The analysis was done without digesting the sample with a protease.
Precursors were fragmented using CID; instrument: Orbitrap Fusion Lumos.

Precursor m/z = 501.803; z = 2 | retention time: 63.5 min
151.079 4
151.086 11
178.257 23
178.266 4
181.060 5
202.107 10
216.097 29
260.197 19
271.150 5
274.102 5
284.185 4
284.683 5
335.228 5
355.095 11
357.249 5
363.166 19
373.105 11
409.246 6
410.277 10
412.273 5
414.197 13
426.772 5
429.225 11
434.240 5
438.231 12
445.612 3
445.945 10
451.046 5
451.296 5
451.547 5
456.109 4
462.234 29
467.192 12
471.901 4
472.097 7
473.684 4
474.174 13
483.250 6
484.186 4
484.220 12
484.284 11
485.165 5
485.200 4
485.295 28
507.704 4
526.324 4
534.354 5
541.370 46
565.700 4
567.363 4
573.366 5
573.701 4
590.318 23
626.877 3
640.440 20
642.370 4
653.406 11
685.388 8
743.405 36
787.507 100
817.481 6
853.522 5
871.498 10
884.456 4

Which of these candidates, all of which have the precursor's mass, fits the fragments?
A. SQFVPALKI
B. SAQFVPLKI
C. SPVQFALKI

SQFVPALKI, option A.

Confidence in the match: 99%
Peaks accounted for: b2 216.097, y2 260.197, b3 363.166, int. PALK 410.277, a4 434.240, b4 462.234, y5 541.370, y6 640.440, b7 743.405, y7 787.507, b8 871.498